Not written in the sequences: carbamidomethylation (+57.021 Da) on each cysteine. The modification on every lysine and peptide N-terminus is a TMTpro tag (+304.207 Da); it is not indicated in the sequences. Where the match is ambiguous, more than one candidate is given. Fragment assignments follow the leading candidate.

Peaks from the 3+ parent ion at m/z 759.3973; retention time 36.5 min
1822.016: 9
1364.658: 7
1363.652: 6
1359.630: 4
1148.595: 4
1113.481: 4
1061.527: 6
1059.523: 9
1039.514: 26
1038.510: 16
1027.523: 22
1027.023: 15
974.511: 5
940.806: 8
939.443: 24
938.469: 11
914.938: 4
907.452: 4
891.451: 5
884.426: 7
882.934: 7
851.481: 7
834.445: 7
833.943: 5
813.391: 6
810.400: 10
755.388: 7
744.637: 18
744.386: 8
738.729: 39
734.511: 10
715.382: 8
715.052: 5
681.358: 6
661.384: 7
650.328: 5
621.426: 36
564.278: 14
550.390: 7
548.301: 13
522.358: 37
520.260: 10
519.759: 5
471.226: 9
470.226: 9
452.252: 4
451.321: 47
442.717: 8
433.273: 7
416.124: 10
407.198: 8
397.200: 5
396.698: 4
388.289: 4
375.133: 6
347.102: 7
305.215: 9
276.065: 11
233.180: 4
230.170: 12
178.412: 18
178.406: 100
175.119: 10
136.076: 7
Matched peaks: whole tag (305.215), int CDA (347.102), int VCD (375.133), y1 (451.321), b1 (452.252), y2 (522.358), y3 (621.426), b3 (681.358), y4 (734.511), b4 (810.400), b5 (939.443), b6-CH4SO (974.511), b6 (1038.510)
Peptide: M[+15.9949]QTEEVCDASAIVAK [99%]
Molecular formula: C83[13C]14H164N20[15N]4O33S2 | Calculated mass: 2275.1685 Da | Precursor error: +0.7 ppm | Bonds covered: 9 of 14 | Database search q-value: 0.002 | Source protein: DENN domain-containing protein 4C (DENND4C, Q5VZ89) | Position in protein: 949-963 | Species: Homo sapiens | Measured neutral mass: 2275.170 Da | Order not fixed by the main ion series: Q2-T3, C7-A11

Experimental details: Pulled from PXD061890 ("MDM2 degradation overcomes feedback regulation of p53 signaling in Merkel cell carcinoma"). Biological source: Homo sapiens. Cells lysed in 8 M urea/EPPS, reduced (TCEP), alkylated (iodoacetamide), methanol-chloroform precipitated, trypsin digested, TMT labelled and fractionated; analysed on Orbitrap Fusion Lumos. The digestion used trypsin. Data were collected with HCD fragmentation on Orbitrap Fusion Lumos.